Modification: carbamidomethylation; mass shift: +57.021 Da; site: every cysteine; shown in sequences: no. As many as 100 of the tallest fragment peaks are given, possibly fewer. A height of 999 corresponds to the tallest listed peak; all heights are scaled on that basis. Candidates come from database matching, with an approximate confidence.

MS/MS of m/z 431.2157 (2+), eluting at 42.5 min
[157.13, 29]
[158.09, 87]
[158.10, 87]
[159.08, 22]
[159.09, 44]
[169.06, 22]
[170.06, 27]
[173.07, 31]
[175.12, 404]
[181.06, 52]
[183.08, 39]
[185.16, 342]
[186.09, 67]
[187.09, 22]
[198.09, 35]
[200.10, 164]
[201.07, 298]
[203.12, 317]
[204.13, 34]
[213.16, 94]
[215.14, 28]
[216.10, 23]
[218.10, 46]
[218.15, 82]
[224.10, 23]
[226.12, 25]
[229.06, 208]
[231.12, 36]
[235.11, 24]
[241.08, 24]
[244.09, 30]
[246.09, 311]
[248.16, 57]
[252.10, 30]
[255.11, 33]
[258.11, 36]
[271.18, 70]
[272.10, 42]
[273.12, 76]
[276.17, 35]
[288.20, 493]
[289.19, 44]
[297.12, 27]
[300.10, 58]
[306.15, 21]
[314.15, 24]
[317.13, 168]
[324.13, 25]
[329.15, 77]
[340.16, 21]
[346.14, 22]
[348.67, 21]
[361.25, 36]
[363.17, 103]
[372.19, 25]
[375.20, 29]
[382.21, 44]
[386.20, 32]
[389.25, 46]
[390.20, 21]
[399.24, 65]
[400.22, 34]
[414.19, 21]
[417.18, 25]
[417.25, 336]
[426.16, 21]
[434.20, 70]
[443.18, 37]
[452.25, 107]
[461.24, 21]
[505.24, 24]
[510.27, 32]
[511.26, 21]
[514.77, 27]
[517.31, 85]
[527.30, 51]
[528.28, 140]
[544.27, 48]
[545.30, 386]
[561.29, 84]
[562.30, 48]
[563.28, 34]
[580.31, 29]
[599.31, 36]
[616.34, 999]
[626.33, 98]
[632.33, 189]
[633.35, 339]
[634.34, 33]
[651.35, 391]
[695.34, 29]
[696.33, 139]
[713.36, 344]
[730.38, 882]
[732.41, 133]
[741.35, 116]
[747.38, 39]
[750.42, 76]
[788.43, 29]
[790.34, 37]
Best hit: MNAQELR, probability 99%
Intensity explained: 53% | Cleavages seen: 6 of 6 | Source protein: Large ribosomal subunit protein uL29 (rpmC, Q5LW50) | Residues: 1-7 | Species: Ruegeria pomeroyi | Observed mass: 860.417 Da
Annotation:
616.34 y5
730.38 y6
288.20 y2
175.12 y1
545.30 y4
713.36 y6-NH3
417.25 y3
246.09 b2
229.06 b2-NH3
317.13 b3
200.10 AQ internal
528.28 y4-NH3
158.09 y1-NH3
329.15 AQE internal
271.18 y2-NH3
186.09 NA internal
399.24 y3-H2O
300.10 b3-NH3
527.30 y4-H2O
218.10 a2
443.18 NAQE internal
599.31 y5-NH3
258.11 QE internal
400.22 y3-NH3
314.15 NAQ internal
187.09 NA internal iso1

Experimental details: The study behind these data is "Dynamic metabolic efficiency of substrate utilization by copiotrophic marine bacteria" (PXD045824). The study's record names Alteromonas macleodii and Ruegeria pomeroyi DSS-3. Two copiotrophic marine bacteria, Ruegeria pomeroyi DSS-3 and Alteromonas macleodii MIT1002, were grown in batch culture on glucose, acetate, or both at equal carbon equivalents. Growth, uptake, respiration and gene and protein expression were followed through the growth cycle to understand determinants of bacterial growth and carbon use efficiency. Proteomes of biological triplicates were measured by label-free LC-MS/MS. Experimental condition: strain: DSS-3; material: cells; medium: acetate. Protein cleavage by trypsin. Data acquired on Orbitrap Fusion.